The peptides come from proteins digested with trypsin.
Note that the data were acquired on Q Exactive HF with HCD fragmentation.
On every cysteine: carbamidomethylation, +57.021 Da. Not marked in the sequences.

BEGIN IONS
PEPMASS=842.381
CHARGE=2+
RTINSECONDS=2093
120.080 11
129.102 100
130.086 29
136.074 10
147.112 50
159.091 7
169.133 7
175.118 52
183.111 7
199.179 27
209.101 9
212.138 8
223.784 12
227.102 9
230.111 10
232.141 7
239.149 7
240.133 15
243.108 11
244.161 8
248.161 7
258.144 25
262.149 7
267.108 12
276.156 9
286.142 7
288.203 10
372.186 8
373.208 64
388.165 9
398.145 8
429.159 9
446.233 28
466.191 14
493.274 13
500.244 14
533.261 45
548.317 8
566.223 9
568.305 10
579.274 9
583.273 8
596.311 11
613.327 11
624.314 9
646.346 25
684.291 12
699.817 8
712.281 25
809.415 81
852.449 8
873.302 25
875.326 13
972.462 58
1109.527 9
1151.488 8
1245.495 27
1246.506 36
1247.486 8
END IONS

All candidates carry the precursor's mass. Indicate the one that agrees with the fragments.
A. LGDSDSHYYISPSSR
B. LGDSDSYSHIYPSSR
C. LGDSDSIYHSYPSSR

A, LGDSDSHYYISPSSR.

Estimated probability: 0.99
Annotation: immonium Y = 136.074 | y1 = 175.118 | a3 = 258.144 | y2 = 262.149 | b3 = 286.142 | y4 = 446.233 | y5 = 533.261 | y6 = 646.346 | a7 = 684.291 | y12^2 = 699.817 | b7 = 712.281 | y7 = 809.415 | y8 = 972.462 | y9 = 1109.527 | b10 = 1151.488